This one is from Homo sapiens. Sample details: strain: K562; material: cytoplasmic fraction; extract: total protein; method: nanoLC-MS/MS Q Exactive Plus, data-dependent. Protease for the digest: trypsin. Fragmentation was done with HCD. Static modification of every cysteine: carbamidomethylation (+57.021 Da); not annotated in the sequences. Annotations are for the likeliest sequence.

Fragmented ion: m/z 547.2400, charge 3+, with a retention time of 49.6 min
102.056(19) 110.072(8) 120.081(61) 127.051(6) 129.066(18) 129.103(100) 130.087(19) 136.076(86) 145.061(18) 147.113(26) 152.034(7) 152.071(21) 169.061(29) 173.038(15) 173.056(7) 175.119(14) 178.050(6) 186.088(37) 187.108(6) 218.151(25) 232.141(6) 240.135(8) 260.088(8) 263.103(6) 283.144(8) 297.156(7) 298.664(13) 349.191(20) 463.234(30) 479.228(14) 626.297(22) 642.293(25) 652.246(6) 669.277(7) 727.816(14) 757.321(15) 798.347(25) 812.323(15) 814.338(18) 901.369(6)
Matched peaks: y1 = 147.113; y2 = 218.151; y4 = 479.228; y5 = 642.293; y6 = 757.321; y7 = 814.338; y8 = 901.369; y12++ = 727.816; b2 = 186.088; y1-H2O = 129.103; y1-NH3 = 130.087; b2-NH3 = 169.061; b3-NH3 = 297.156; int SG-H2O = 127.051; int SG = 145.061; int GD = 173.056; int DSG = 260.088; int FD = 263.103; imm F = 120.081; imm Y = 136.076
Top candidate: GQKYFDSGDYNM[Oxidation]AK (firm, 99%)
Modified residues: oxidation on M12
Calculated monoisotopic mass: 1638.6984 Da
Mass error: -0.2 ppm
Share of listed intensity explained: 66%